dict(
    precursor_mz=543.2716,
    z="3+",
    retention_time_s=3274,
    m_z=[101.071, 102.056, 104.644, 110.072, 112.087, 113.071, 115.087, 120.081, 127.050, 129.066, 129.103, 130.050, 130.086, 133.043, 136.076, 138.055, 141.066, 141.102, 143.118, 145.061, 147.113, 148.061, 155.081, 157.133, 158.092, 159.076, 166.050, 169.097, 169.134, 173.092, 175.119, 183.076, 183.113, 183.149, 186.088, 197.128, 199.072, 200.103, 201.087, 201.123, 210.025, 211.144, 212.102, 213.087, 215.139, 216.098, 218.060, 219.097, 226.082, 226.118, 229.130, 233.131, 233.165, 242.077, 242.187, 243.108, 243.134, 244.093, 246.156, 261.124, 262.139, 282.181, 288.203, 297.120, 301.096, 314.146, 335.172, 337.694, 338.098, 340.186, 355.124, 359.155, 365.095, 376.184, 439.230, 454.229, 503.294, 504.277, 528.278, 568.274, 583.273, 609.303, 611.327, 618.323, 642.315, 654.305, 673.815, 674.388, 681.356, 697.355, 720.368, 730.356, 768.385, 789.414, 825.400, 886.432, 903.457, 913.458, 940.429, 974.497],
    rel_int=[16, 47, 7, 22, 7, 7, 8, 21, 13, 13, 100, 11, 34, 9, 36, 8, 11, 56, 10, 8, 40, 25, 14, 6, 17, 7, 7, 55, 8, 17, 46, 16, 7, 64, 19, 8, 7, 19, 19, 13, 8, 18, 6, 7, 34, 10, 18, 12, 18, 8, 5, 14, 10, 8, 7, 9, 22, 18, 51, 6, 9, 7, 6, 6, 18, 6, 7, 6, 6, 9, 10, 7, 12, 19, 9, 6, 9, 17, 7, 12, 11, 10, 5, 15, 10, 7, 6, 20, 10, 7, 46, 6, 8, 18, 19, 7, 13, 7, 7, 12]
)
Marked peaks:
mz,ion
147.113,y1 +K
262.139,y2 +D
376.184,y3 +N
504.277,y4 +K
674.388,y6 +GL
337.694,y6^2+
789.414,y7 +N[+0.9840]
903.457,y8 +N
974.497,y9 +A
673.815,y12^2+ +ENE
730.356,y13^2+ +I
169.097,b2 +AP
282.181,b3 +I
654.305,b6 +ENE
129.103,y1-H2O
130.086,y1-NH3
359.155,y3-NH3
886.432,y8-NH3
141.102,a2
340.186,int(PIE)
454.229,int(PIEN)
583.273,int(PIENE)
102.056,imm(E)
Likeliest peptide: APIENEANN[+0.9840]GLKNDK, 99%
Monoisotopic mass: 1626.7849 Da
Precursor mass error: +4.9 ppm
Share of listed intensity explained: 32%
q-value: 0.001
Protein: Peptidyl-prolyl cis-trans isomerase (L490_1506, A0ABR4RAL3)
Position in protein: 115-129
Order not shown by the fragments: A1-P2, E4-E6, G10-L11

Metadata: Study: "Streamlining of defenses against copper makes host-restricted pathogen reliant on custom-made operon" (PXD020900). This one is from Bordetella bronchiseptica. Sample conditions: material: cells; medium: Stainer-Scholte medium. Peptides were produced with trypsin as the protease. The instrument used was Q Exactive.